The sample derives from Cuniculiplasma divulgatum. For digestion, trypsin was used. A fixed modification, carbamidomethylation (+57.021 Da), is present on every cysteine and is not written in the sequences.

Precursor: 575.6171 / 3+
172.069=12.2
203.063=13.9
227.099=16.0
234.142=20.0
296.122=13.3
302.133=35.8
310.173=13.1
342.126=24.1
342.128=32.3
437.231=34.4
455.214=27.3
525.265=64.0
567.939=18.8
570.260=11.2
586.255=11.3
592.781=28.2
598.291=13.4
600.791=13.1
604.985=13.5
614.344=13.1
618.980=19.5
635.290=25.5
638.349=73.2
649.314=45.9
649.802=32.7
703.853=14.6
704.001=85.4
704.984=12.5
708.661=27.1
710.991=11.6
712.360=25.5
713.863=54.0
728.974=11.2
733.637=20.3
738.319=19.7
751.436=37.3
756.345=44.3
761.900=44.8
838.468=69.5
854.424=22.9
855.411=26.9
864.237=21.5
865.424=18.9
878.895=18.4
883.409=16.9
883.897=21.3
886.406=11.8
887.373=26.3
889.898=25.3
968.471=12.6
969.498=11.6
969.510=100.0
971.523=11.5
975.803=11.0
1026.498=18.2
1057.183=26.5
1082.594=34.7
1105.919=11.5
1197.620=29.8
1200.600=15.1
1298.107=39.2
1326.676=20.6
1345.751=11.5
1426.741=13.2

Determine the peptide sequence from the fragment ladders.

The precursor ion at m/z 575.6171 carries charge 3+, so its neutral mass is 1723.829 Da.

Reading from the C-terminal end, the y series starts at water plus a proton (19.018):
y2 310.173: +291.155 = a gap that may be K + Y (this step gives no order)
y4 525.265: +215.092 = a gap that may be N + T, or Q + S (this step gives no order)
y5 638.349: +113.084 = L/I
y6 751.436: +113.087 = L/I
y7 838.468: +87.032 = S
y8 969.510: +131.042 = M
y9 1082.594: +113.084 = L/I
y10 1197.620: +115.026 = D
y11 1326.676: +129.056 = E
Mass difference, last y ion to MH+: 398.16 = a gap of unknown composition

In the b series, reading runs from the N-terminus and begins at a proton (1.007):
b2 203.063: +202.056 = a gap that may be D + S (this step gives no order)
b3 302.133: +99.070 = V
b? 756.345: +454.212 = a gap of unknown composition
b? 887.373: +131.028 = M

The complement of y 1326.676 lies 97.04 from b 302.133: P

Sequence with mass gaps: [202.056 Da]VPEDLMSLL[215.092 Da][291.155 Da]. L = Leu or Ile.

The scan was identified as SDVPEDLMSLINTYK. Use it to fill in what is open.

- SD: calculated 202.059, observed 202.056
- NT: calculated 215.091, observed 215.092
- YK: calculated 291.158, observed 291.155
Its calculated mass is 1723.834 Da, and the precursor gives 1723.829.

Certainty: 99%
Annotation: 969.510 is y8+; 638.349 is y5+; 838.468 is y7+; 525.265 is y4+; 761.900 is y13++; 756.345 is b7+; 751.436 is y6+; 302.133 is b3+; 1082.594 is y9+; 342.128 is internal-PED; 1197.620 is y10+; 455.214 is internal-PEDL; 887.373 is b8+; 712.360 is y12++; 1326.676 is y11+; 738.319 is b7-H2O+; 1200.600 is b11+; 703.853 is y12-NH3++; 203.063 is b2+; 310.173 is y2+; 586.255 is internal-PEDLM